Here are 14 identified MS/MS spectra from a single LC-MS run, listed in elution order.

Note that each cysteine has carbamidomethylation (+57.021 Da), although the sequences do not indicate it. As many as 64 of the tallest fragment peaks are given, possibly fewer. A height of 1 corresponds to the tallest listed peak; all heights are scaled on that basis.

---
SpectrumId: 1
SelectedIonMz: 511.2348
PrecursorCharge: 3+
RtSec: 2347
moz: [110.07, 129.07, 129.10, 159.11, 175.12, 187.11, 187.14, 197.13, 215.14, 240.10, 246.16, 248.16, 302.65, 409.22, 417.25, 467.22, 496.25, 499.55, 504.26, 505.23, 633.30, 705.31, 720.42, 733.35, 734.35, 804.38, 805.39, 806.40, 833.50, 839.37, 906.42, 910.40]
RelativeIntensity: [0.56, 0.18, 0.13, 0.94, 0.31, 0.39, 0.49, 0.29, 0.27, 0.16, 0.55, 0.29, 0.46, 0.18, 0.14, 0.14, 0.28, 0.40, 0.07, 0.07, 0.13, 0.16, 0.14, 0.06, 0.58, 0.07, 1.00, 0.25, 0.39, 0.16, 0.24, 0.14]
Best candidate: QQLDHADNNSYAR - firm, 99%
Species: Pseudomonas putida
Fragment ions:
| m/z | ion |
|---|---|
| 110.07 | immonium H |
| 175.12 | y1 |
| 240.10 | b2-NH3 |
| 246.16 | y2 |
| 302.65 | b5-H2O^2+ |
| 409.22 | y3 |
| 467.22 | b4-H2O |
| 496.25 | y4 |
| 505.23 | prec-H2O^3+ |
| 839.37 | y7 |
| 910.40 | y8 |

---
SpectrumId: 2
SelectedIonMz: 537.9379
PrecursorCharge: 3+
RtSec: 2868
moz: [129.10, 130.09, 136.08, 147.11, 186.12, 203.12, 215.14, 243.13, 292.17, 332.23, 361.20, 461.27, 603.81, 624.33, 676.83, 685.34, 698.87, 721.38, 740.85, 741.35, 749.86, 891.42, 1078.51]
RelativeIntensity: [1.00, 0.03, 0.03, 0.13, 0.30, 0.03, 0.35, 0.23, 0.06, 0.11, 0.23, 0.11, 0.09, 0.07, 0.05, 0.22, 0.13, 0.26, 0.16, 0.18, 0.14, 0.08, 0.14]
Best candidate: IEYKGGENPYEGKK - firm, 99%
Species: Pseudomonas putida
Fragment ions:
| m/z | ion |
|---|---|
| 129.10 | y1-H2O |
| 130.09 | y1-NH3 |
| 136.08 | immonium Y |
| 147.11 | y1 |
| 186.12 | KG internal |
| 215.14 | a2 |
| 243.13 | b2 |
| 292.17 | YK internal |
| 332.23 | y3 |
| 361.20 | y6^2+ |
| 461.27 | y4 |
| 603.81 | y11^2+ |
| 624.33 | y5 |
| 676.83 | y12-NH3^2+ |
| 685.34 | y12^2+ |
| 721.38 | y6 |
| 740.85 | y13-H2O^2+ |
| 741.35 | y13-NH3^2+ |
| 749.86 | y13^2+ |
| 891.42 | b8 |
| 1078.51 | y10 |

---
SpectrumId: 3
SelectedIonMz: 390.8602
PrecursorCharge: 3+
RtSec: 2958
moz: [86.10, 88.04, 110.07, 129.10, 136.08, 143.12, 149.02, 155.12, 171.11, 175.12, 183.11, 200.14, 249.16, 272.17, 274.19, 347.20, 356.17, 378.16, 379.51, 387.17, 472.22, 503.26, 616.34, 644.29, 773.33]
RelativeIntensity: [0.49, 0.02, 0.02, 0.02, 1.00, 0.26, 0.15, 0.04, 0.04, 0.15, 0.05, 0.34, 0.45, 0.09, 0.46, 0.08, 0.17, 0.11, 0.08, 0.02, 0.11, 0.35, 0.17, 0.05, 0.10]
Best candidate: NLGIECHTAR - firm, 99%
Species: Pseudomonas putida
Fragment ions:
| m/z | ion |
|---|---|
| 86.10 | immonium L/I |
| 110.07 | immonium H |
| 175.12 | y1 |
| 200.14 | a2 |
| 347.20 | y3 |
| 378.16 | y6-H2O^2+ |
| 387.17 | y6^2+ |
| 472.22 | y8^2+ |
| 644.29 | y5 |
| 773.33 | y6 |

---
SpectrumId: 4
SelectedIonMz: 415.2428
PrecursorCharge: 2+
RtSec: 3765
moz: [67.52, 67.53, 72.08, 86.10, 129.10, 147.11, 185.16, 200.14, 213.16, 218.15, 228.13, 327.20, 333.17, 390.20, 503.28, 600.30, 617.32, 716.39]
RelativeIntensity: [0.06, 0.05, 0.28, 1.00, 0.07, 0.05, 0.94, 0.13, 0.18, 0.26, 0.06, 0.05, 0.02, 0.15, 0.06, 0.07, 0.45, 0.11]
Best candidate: LVNIGDAK - firm, 99%
Species: Pseudomonas putida
Fragment ions:
| m/z | ion |
|---|---|
| 72.08 | immonium V |
| 86.10 | immonium L/I |
| 129.10 | y1-H2O |
| 147.11 | y1 |
| 185.16 | a2 |
| 200.14 | y2-H2O |
| 213.16 | b2 |
| 218.15 | y2 |
| 228.13 | NI internal |
| 327.20 | b3 |
| 333.17 | y3 |
| 390.20 | y4 |
| 503.28 | y5 |
| 600.30 | y6-NH3 |
| 617.32 | y6 |
| 716.39 | y7 |

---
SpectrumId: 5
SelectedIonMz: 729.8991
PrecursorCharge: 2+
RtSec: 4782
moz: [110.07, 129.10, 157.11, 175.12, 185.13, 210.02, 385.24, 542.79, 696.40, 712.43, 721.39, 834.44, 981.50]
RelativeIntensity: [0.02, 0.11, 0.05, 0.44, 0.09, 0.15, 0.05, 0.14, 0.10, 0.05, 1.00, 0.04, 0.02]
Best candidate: RLAHFAPYQVTR - good, 90%
Species: Pseudomonas putida
Fragment ions:
| m/z | ion |
|---|---|
| 110.07 | immonium H |
| 157.11 | y1-H2O |
| 175.12 | y1 |
| 185.13 | LA internal |
| 542.79 | b9^2+ |
| 696.40 | b6 |
| 721.39 | prec-NH3^2+ |
| 834.44 | y7 |

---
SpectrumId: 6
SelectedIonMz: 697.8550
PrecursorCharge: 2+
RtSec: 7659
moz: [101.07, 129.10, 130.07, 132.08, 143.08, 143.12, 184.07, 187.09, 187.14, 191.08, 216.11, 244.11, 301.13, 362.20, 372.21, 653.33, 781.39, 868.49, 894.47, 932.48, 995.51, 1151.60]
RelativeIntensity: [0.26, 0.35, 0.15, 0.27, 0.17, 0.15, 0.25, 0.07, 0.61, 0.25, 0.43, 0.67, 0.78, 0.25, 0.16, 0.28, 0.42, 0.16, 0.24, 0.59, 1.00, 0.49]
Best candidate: GWGVTIQYQSQK - firm, 99%
Species: Pseudomonas putida
Fragment ions:
| m/z | ion |
|---|---|
| 101.07 | immonium Q |
| 129.10 | y1-H2O |
| 216.11 | a2 |
| 244.11 | b2 |
| 301.13 | b3 |
| 362.20 | y3 |
| 653.33 | y5 |
| 781.39 | y6 |
| 894.47 | y7 |
| 995.51 | y8 |
| 1151.60 | y10 |

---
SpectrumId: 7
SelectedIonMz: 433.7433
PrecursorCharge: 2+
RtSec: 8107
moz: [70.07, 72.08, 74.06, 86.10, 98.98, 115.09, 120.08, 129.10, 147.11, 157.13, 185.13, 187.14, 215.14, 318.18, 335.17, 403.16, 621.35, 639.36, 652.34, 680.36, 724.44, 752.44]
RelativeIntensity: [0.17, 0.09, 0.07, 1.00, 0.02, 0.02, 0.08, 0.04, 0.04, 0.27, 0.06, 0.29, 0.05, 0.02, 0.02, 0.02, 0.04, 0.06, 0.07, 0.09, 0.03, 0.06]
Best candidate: TLFAVMGK - good, 90%
Species: Pseudomonas putida
Fragment ions:
| m/z | ion |
|---|---|
| 72.08 | immonium V |
| 74.06 | a1 |
| 86.10 | immonium L/I |
| 120.08 | immonium F |
| 129.10 | y1-H2O |
| 147.11 | y1 |
| 187.14 | a2 |
| 215.14 | b2 |
| 335.17 | y3 |
| 652.34 | y6 |

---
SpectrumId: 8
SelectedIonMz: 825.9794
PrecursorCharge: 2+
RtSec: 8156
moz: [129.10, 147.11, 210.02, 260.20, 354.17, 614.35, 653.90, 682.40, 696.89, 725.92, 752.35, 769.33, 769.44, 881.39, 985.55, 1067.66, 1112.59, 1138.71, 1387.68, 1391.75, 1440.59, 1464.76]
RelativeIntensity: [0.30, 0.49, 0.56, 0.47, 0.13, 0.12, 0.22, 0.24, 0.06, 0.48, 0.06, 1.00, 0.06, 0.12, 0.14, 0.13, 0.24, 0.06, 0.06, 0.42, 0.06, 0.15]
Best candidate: LSSGPAAALRLPAGELK - firm, 99%
Species: Pseudomonas putida
Fragment ions:
| m/z | ion |
|---|---|
| 129.10 | y1-H2O |
| 147.11 | y1 |
| 260.20 | y2 |
| 614.35 | y6 |
| 653.90 | y13^2+ |
| 682.40 | y14^2+ |
| 725.92 | y15^2+ |
| 769.44 | y16^2+ |
| 1067.66 | y10 |
| 1138.71 | y11 |
| 1391.75 | b15 |

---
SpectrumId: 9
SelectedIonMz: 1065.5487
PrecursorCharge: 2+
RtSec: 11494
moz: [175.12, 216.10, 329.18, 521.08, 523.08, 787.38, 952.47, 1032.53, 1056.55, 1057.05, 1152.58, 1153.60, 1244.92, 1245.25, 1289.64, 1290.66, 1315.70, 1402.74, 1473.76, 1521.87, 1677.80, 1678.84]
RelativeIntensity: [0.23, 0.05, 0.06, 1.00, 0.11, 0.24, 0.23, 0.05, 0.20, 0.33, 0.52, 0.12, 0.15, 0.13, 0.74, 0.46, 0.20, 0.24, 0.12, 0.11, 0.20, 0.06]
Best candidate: SQLAEQALHSISGLYEVER - good, 90%
Fragment ions:
| m/z | ion |
|---|---|
| 175.12 | y1 |
| 216.10 | b2 |
| 329.18 | b3 |
| 952.47 | y8 |
| 1056.55 | prec-H2O^2+ |
| 1057.05 | prec-H2O^2+ isotope |
| 1152.58 | y10 |
| 1289.64 | y11 |
| 1402.74 | y12 |
| 1473.76 | y13 |

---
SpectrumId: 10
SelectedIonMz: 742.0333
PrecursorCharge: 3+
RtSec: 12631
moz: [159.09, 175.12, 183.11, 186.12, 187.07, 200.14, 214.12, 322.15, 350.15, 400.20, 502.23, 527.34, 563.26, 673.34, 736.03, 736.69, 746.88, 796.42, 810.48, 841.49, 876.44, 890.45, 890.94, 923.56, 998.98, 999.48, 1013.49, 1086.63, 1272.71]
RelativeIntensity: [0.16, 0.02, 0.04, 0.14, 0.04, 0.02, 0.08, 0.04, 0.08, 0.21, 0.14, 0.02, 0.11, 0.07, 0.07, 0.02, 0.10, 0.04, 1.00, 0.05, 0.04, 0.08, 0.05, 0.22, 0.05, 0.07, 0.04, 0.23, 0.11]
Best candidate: [Gln->pyro-Glu]-QYAVGMVFFNQDPVKAEAAR - good, 90%
Species: Pseudomonas putida
Fragment ions:
| m/z | ion |
|---|---|
| 175.12 | y1 |
| 502.23 | b5 |
| 673.34 | y12^2+ |
| 736.03 | prec-H2O^3+ |
| 746.88 | y13^2+ |
| 796.42 | y14^2+ |
| 841.49 | y8 |
| 890.45 | y16^2+ |

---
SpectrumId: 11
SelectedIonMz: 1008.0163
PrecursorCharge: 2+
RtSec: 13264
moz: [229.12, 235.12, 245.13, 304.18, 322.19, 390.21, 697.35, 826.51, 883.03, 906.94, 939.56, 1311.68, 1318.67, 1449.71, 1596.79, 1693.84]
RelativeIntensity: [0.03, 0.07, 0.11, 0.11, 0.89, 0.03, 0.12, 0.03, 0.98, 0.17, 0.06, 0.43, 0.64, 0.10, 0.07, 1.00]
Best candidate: LAHPFMPFITEEIWQR - good, 90%
Species: Pseudomonas putida
Fragment ions:
| m/z | ion |
|---|---|
| 235.12 | HP internal |
| 245.13 | PF internal |
| 304.18 | b3-H2O |
| 322.19 | b3 |
| 697.35 | b6 |
| 906.94 | y14-H2O^2+ |
| 1318.67 | y10 |
| 1449.71 | y11 |
| 1596.79 | y12 |
| 1693.84 | y13 |

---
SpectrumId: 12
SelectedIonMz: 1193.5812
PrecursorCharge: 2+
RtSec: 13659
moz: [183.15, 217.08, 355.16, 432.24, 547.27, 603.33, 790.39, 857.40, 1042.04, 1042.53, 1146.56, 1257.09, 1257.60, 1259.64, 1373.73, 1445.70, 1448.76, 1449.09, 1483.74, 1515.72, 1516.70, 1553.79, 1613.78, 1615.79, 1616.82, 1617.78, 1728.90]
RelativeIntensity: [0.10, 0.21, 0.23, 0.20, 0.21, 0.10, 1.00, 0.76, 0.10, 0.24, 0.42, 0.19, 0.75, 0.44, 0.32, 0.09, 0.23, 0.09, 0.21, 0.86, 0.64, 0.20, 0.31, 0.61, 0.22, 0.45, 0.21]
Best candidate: TDSPEQLDQLLDQIGSVDGVEK - good, 90%
Species: Pseudomonas putida
Fragment ions:
| m/z | ion |
|---|---|
| 217.08 | b2 |
| 355.16 | PEQ internal |
| 432.24 | y4 |
| 547.27 | y5 |
| 790.39 | y8 |
| 1042.04 | y19^2+ |
| 1146.56 | y11 |
| 1259.64 | y12 |
| 1483.74 | y14-NH3 |
| 1615.79 | y15 |
| 1728.90 | y16 |

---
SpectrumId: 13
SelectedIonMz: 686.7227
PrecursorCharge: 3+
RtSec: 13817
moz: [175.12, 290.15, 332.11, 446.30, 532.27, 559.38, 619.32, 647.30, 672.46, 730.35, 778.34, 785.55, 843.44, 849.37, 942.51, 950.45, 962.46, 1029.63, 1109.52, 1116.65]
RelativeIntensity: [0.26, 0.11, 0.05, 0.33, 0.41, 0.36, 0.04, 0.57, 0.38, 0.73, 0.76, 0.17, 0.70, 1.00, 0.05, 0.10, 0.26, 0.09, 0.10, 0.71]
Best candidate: KVMDAGQLVSDELIISLVK - good, 90%
Species: Pseudomonas putida
Fragment ions:
| m/z | ion |
|---|---|
| 332.11 | SDE internal |
| 446.30 | y4 |
| 559.38 | y5 |
| 672.46 | y6 |
| 730.35 | b7 |
| 785.55 | y7 |
| 843.44 | b8 |
| 942.51 | b9 |
| 1029.63 | y9 |
| 1116.65 | y10 |
Likely also present: LTDVYADTAFLAMDLEDR (3+), giving y1 175.12, y2 290.15, y4 532.27, y5 647.30, y6 778.34, y7 849.37, b9 950.45, y8 962.46, y9 1109.52

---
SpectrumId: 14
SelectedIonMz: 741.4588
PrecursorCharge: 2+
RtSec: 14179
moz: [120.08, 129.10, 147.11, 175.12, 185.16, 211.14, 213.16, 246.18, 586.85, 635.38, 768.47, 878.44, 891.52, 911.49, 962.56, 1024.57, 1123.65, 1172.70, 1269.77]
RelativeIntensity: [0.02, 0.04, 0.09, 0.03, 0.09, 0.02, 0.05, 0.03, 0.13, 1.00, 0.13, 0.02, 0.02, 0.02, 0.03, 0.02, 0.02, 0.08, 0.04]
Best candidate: VLPPLAGQFISLVK - firm, 99%
Species: Pseudomonas putida
Fragment ions:
| m/z | ion |
|---|---|
| 120.08 | immonium F |
| 129.10 | y1-H2O |
| 147.11 | y1 |
| 185.16 | a2 |
| 211.14 | LP internal |
| 213.16 | b2 |
| 246.18 | y2 |
| 586.85 | y11^2+ |
| 635.38 | y12^2+ |
| 891.52 | y8 |
| 962.56 | y9 |
| 1123.65 | b11 |
| 1172.70 | y11 |
| 1269.77 | y12 |

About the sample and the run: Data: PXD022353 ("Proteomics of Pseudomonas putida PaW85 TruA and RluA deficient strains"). Material from Pseudomonas putida KT2440 was analysed. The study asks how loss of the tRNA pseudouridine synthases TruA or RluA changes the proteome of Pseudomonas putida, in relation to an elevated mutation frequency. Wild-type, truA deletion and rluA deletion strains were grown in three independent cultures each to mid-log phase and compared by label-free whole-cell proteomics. Proteins were proteolysed with trypsin. MS used: LTQ Orbitrap XL.